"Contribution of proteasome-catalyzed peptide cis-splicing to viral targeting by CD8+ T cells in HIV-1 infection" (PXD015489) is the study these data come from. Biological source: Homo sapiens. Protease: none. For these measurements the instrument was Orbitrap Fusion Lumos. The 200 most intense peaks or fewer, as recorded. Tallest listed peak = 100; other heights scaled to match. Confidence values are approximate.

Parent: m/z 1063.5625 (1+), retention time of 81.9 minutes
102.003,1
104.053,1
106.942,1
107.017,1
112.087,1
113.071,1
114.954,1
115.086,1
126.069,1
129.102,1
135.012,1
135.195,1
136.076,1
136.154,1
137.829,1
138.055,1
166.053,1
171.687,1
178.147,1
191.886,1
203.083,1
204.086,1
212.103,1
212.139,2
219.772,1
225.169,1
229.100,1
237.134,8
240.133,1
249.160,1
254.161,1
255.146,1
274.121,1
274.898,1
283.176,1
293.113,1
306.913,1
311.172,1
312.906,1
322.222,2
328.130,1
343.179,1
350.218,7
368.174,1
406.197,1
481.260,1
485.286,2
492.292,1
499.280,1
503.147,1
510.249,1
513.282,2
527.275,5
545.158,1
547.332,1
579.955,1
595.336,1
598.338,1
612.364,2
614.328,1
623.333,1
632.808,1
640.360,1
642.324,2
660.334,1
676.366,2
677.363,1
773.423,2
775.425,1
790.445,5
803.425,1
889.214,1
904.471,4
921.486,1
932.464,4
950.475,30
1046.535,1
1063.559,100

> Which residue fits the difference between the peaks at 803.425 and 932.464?
A residue mass of 129.043, that of glutamate (E), matches the observed gap of 129.039.

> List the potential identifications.
AAMPRIYEL (99%)

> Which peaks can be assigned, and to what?
790.45 = y(6), 921.49 = y(7), 274.12 = b(3), 527.28 = b(5), 640.36 = b(6), 803.43 = b(7), 932.46 = b(8), 406.20 = y(3)-H2O, 676.37 = y(5)-NH3, 773.42 = y(6)-NH3, 510.25 = b(5)-NH3, 623.33 = b(6)-NH3, 115.09 = a(2), 499.28 = a(5), 612.36 = a(6), 775.43 = a(7), 904.47 = a(8), 1046.54 = prec-NH3, 1063.56 = prec, 104.05 = Imm-M, 112.09 = Imm-R-NH3, 136.08 = Imm-Y, 677.36 = y(5)-NH3 M+1

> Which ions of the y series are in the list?
y6 and y7.

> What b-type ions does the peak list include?
b3, b5, b6, b7 and b8.

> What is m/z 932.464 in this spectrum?
Ion: b(8). m/z: 932.464. Corresponds to the first 8 residues (AAMPRIYE), charge 1+.

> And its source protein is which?
Fumarate hydratase, mitochondrial (FH, P07954), residues 264 to 272.